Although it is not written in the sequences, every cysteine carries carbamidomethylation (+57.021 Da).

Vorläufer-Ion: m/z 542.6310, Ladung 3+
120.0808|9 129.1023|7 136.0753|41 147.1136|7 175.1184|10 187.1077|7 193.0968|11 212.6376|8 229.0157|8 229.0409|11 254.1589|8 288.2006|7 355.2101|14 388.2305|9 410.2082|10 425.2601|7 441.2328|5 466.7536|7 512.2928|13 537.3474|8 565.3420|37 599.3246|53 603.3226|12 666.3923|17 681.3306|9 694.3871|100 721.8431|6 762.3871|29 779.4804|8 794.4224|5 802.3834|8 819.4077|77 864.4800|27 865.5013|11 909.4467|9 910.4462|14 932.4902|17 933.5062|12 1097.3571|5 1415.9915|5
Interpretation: RPTPLEIGYSSHLR
Match probability: 99%
Alternatives: none
PTMs: none | Chemical formula: C72H116N22O21 | Theoretical neutral mass: 1624.8685 Da | Mass error: +1.6 ppm | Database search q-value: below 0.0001 | Species: Homo sapiens | Observed mass: 1624.871 Da
Peak labels: b6 694.3871, y7 819.4077, y5 599.3246, immonium Y 136.0753, b5 565.3420, y6 762.3871, y8 932.4902, a6 666.3923, b3 355.2101, y4 512.2928, y1 175.1184, y7^2+ 410.2082, y7-17 802.3834, a5 537.3474, b2 254.1589, y8^2+ 466.7536, y3 425.2601, y2 288.2006, internal-TPLE 441.2328

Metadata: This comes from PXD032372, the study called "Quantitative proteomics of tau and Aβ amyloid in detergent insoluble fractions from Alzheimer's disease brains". Source species: Homo sapiens. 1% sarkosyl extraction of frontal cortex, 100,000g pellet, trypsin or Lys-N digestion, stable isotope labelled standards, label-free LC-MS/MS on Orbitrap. Recorded for this sample: material: frontal cortex; clinical group: Alzheimer's disease. The enzyme used for digestion was trypsin. Fragmentation by HCD; spectra measured on Orbitrap Eclipse.